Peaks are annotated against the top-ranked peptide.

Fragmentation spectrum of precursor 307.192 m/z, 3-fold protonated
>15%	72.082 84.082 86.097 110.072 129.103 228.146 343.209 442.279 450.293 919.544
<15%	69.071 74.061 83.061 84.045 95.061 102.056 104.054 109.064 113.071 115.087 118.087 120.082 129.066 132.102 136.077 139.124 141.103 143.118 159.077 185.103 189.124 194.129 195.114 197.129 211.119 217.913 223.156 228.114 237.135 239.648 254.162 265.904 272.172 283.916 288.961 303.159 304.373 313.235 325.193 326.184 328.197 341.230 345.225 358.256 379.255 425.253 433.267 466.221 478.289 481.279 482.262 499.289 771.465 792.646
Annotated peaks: y1 at 118.09 | y2 at 189.12 | y3 at 345.23 | y4 at 442.28 | b2 at 228.15 | b3 at 341.23 | b4 at 478.29 | b4^2 at 239.65 | y3-NH3 at 328.20 | y4-NH3 at 425.25 | b2-NH3 at 211.12 | a3 at 313.24 | a4 at 450.29 | PR internal at 254.16 | imm V at 72.08 | imm L/I at 86.10 | imm H at 110.07
Sequence: ARLHPRAV, probability 0.99
Mods: none
Molecular formula: C40H70N16O9
Calculated monoisotopic mass: 918.5512 Da
Bond coverage: 6 of 7
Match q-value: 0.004
Protein match: Ubiquitin-ribosomal protein eL40 fusion protein (UBA52, P62987)
Neutral mass: 918.554 Da
Order not fixed by the main ion series: A1-R2

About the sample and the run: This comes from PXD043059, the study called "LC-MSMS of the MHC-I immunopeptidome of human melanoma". Organism(s): Homo sapiens. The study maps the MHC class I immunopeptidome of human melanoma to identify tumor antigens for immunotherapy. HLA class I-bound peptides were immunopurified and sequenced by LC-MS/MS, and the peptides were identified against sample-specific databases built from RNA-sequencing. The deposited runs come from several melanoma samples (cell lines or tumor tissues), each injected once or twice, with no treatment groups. Experimental condition: extract: MHC class I immunoprecipitated peptides. Note that the peptides were measured with no protease digestion. The experiment used orbitrap as its mass spectrometer.